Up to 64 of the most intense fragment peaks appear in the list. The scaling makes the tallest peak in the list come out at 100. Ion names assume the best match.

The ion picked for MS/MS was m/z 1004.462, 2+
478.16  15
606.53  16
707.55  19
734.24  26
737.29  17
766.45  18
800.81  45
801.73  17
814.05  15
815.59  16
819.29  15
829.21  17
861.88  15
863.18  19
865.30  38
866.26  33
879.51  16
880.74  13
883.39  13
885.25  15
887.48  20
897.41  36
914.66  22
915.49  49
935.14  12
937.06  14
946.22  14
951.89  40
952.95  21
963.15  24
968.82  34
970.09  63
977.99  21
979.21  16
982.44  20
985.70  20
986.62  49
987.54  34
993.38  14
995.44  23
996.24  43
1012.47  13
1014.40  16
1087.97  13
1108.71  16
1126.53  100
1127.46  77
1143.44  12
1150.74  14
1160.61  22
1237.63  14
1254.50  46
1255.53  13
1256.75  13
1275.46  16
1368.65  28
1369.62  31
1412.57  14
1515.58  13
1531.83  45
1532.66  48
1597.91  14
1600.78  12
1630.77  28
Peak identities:
m/z 478.16: y4
m/z 734.24: y6
m/z 865.30: y7
m/z 1012.47: y8
m/z 1126.53: y9
m/z 1254.50: y10
m/z 1368.65: y11
m/z 1531.83: y12
m/z 766.45: y12^2
m/z 1630.77: y13
m/z 1143.44: b9
m/z 737.29: b6-NH3
m/z 1127.46: y9+i
m/z 1255.53: y10+i
m/z 1532.66: y12+i
Best candidate: FTEVYNQNFMQQTTEK - firm
PTMs: none | Elemental formula: C88H130N22O30S | Theoretical neutral mass: 2006.9044 Da | Protein: Endolytic murein transglycosylase (mltG, A0AAC9W284) | Precursor neutral mass: 2006.909 Da | Residues whose order the peaks leave open: F1-E3, T13-K16

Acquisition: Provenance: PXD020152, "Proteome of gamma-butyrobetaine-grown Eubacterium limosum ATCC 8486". The sample derives from Eubacterium limosum. Recorded for this sample: strain: ATCC 8486; genome: CP019962.1; material: cells; treatment: gamma-butyrobetaine as growth substrate; dose: 50 mM; medium: defined anaerobic low salt medium. Proteolysis was carried out with trypsin. The spectra were recorded on Orbitrap Fusion. Fragment masses are of low resolution, good to about 0.5 m/z.